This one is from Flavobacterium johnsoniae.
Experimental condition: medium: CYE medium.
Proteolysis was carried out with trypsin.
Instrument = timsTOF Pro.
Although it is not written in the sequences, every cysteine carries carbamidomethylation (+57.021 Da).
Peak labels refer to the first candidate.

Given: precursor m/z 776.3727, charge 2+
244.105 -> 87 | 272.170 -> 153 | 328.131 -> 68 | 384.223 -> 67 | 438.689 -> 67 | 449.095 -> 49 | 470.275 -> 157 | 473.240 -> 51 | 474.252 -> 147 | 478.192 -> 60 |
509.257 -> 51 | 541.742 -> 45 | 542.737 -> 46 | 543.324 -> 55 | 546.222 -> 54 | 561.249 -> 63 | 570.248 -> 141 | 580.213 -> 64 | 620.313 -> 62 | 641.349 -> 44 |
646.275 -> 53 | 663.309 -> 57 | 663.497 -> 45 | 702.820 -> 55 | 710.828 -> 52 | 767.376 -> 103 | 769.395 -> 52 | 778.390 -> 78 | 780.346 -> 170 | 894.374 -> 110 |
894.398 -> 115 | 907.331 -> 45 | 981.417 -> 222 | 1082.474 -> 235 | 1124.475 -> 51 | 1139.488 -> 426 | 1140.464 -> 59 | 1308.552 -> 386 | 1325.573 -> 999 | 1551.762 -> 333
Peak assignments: y2 at 272.17; y4 at 473.24; y5 at 620.31; y6 at 780.35; y7 at 894.40; y8 at 981.42; y9 at 1082.47; y9^2 at 541.74; y10 at 1139.49; y10^2 at 570.25; y11 at 1325.57; b4 at 470.28; y7-H2O^2 at 438.69; y10-H2O^2 at 561.25; y11-NH3 at 1308.55; y12-H2O^2 at 710.83; precursor-H2O^2 at 767.38
Best match: LLWGTSNCFSNPR, probability 0.99
PTMs: only the fixed ones
Chemical formula: C68H102N20O20S
Monoisotopic mass: 1550.7300 Da
Precursor mass error: +0.5 ppm
Explained intensity: 67%
Cleavages seen: 9 of 12
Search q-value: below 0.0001
Protein's organism: Flavobacterium johnsoniae
Residues the ladder does not order: S10-N11, P12-R13